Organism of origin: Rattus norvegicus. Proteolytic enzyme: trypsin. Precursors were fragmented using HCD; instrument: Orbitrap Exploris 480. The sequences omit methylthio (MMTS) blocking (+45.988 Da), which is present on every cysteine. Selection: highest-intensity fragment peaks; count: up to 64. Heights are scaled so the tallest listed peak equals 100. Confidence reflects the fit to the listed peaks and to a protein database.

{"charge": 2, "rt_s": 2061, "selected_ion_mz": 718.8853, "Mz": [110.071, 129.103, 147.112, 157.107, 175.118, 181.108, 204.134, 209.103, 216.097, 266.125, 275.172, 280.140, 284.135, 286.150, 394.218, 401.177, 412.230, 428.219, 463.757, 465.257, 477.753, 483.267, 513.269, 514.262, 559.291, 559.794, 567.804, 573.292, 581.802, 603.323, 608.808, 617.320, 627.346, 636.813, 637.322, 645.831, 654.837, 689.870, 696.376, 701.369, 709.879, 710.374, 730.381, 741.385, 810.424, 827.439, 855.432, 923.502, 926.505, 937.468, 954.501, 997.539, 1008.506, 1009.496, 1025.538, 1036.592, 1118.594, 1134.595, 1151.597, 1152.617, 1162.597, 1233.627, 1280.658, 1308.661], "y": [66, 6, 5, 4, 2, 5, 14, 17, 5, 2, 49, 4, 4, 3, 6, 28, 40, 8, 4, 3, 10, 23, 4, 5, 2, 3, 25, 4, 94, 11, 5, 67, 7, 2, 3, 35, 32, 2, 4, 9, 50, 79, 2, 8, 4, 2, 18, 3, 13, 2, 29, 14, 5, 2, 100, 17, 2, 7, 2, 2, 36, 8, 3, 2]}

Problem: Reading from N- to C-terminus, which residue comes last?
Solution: Lysine, symbol K.

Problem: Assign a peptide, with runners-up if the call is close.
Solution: REDLLNNVAHAGK (99%)

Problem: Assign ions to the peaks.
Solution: 147.112 [y1+]; 204.134 [y2+]; 275.172 [y3+]; 412.230 [y4+]; 483.267 [y5+]; 696.376 [y7+]; 810.424 [y8+]; 923.502 [y9+]; 1036.592 [y10+]; 1280.658 [y12+]; 286.150 [b2+]; 401.177 [b3+]; 514.262 [b4+]; 627.346 [b5+]; 741.385 [b6+]; 855.432 [b7+]; 428.219 [b7++]; 954.501 [b8+]; 477.753 [b8++]; 1025.538 [b9+]; 513.269 [b9++]; 1162.597 [b10+]; 581.802 [b10++]; 1233.627 [b11+]; 617.320 [b11++]; 645.831 [b12++]; 129.103 [y1-H2O+]; 394.218 [y4-H2O+]; 1134.595 [y11-NH3+]; 567.804 [y11-NH3++]; 937.468 [b8-NH3+]; 1008.506 [b9-NH3+]; 573.292 [b10-NH3++]; 608.808 [b11-NH3++]; 637.322 [b12-NH3++]; 827.439 [a7+]; 926.505 [a8+]; 997.539 [a9+]; 709.879 [parent-H2O++]; 710.374 [parent-NH3++]; 181.108 [internal AH-CO]; 209.103 [internal AH]; 266.125 [internal HAG]; 280.140 [internal AHA]; 110.071 [H immonium]